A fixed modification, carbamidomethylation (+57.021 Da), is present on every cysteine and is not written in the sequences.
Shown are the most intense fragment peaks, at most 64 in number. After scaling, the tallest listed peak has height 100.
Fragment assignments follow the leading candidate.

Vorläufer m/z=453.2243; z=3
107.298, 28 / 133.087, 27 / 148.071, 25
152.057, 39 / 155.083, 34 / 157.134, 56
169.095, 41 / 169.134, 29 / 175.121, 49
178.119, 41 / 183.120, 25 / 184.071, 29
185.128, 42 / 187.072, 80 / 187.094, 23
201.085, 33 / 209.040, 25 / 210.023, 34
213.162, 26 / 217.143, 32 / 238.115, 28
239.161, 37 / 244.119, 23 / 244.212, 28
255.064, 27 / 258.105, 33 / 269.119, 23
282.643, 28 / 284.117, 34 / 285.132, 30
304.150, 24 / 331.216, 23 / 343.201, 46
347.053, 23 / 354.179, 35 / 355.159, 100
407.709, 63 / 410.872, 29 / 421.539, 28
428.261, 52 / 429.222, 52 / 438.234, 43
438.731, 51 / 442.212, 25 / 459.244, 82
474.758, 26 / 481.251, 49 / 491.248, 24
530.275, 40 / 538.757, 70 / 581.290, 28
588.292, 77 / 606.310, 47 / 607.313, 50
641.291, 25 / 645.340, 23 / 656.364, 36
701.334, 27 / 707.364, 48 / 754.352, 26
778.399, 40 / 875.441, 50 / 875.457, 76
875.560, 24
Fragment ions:
- 175.121: y1
- 354.179: y5++
- 355.159: APGE internal
- 429.222: y7-H2O++
- 438.234: y7++
- 442.212: y3-NH3
- 459.244: y3
- 606.310: y4
- 707.364: y5
- 778.399: y6
- 875.457: y7
Best hit: GAPGEAPATFHFR (high)
PTMs: none
Elemental formula: C62H88N18O17
Calculated monoisotopic mass: 1356.6575 Da
Error: -4.7 ppm
Bonds covered: 6 of 12
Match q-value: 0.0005
Source protein: Glutamate-rich WD repeat-containing protein 1 (CHLRE_17g724850v5, A0A2K3CQJ9)
Taxon: Chlamydomonas reinhardtii
Measured neutral mass: 1356.651 Da

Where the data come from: Sample: Chlamydomonas reinhardtii. Sample details: strain: CC-503 cw92 mt+; material: cells; extract: nuclear proteins; medium: TAP medium; time: 24 h. Peptides were produced with trypsin as the protease. The data come from maXis.